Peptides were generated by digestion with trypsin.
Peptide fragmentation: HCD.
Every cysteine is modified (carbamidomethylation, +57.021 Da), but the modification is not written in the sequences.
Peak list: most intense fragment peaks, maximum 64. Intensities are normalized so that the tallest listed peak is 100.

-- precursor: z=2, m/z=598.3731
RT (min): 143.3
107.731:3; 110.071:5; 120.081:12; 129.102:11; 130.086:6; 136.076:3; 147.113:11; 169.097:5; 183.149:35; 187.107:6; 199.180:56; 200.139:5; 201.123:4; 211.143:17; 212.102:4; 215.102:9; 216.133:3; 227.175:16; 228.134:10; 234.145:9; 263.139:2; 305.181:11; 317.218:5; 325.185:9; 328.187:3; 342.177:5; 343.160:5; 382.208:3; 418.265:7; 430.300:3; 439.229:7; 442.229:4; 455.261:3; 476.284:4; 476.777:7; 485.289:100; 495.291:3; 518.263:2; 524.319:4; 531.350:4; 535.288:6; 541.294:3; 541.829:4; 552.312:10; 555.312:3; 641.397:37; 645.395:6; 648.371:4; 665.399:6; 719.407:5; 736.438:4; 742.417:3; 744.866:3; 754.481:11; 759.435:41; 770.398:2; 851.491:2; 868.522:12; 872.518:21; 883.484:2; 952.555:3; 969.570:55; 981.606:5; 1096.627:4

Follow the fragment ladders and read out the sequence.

The precursor m/z of 598.3731 at charge 2+ translates to a neutral mass of 1194.732 Da.

y series, C-terminal residue first, counted from water plus a proton (19.018):
y1 147.113: +128.095 = K
y2 234.145: +87.032 = S
y3 305.181: +71.036 = A
y4 418.265: +113.084 = L/I
y5 531.350: +113.085 = L/I
y6 645.395: +114.045 = N
y7 759.435: +114.040 = N
y8 872.518: +113.083 = L/I
y9 969.570: +97.052 = P
Gap from the last y ion to MH+: 226.17 = possibly L/I + L/I

Series: b; read from: N-terminus; start: a proton (1.007):
b2 227.175: +226.168 = possibly L/I + L/I
b(n) 665.399: +438.224 = a gap (residues unknown)

The steps fix <gap 226.168>PLNNLLASK, where a mass stands for residues that they leave open. Read L as L or I.

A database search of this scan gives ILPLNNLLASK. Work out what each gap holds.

The gap of 226.168 is IL, calculated 226.168.
Its calculated mass is 1194.734 Da, and the precursor gives 1194.732.

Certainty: very high
What each peak is: 129.102 [y1-H2O], 130.086 [y1-NH3], 147.113 [y1], 183.149 [int(LP-CO)], 199.180 [a2], 200.139 [int(LN-CO)], 211.143 [int(LP)], 216.133 [y2-H2O], 227.175 [b2], 228.134 [int(LN)], 234.145 [y2], 305.181 [y3], 325.185 [int(PLN)], 342.177 [int(LNN)], 418.265 [y4], 439.229 [int(PLNN)], 455.261 [int(LNNL)], 476.284 [y9-H2O(2+)], 476.777 [y9-NH3(2+)], 485.289 [y9(2+)], 531.350 [y5], 541.829 [y10(2+)], 552.312 [int(PLNNL)], 645.395 [y6], 648.371 [b6-NH3], 665.399 [b6], 759.435 [y7], 872.518 [y8], 969.570 [y9]